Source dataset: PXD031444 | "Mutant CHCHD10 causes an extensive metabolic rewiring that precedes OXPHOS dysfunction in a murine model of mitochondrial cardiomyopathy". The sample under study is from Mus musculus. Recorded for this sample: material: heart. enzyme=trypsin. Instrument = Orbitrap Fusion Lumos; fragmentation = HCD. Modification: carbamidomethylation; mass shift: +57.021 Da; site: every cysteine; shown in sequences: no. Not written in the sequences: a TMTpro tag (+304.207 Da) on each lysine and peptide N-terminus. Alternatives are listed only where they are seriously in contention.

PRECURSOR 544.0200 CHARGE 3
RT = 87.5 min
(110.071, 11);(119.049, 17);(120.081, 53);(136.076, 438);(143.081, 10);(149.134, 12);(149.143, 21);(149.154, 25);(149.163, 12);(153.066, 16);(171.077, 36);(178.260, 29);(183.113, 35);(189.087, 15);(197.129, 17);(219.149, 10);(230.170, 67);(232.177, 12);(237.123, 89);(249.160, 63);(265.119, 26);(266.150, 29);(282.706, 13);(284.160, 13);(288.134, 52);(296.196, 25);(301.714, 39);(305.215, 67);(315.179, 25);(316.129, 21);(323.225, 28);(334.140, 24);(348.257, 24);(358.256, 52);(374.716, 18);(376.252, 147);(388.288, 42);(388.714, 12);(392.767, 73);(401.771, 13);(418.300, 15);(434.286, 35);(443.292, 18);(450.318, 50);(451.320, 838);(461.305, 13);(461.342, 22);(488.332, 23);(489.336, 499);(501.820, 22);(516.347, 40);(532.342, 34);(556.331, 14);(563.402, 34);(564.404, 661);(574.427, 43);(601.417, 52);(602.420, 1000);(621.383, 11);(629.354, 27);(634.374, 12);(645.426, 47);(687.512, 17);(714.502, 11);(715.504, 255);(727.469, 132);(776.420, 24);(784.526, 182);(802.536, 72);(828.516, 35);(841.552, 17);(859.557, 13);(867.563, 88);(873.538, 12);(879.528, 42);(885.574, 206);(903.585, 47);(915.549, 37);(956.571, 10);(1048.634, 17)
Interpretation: ALLLSTYIK, probability 99%
Mods: only the fixed ones | Monoisotopic mass: 1629.0362 Da | Matched intensity: 76% | Backbone bonds with an ion: 8 of 8 | Neutral mass: 1629.038 Da
Ions assigned:
ion	m/z
y1	451.320
y2	564.404
y2++	282.706
y3	727.469
y4	828.516
y5	915.549
b1	376.252
b2	489.336
b3	602.420
b4	715.504
b5	802.536
b6	903.585
b5-H2O	784.526
b6-H2O	885.574
b7-H2O	1048.634
a1	348.257
a2	461.342
a3	574.427
a4	687.512
ST-H2O internal	171.077
ST internal	189.087
TY-CO internal	237.123
TY internal	265.119
immonium Y	136.076
whole tag	305.215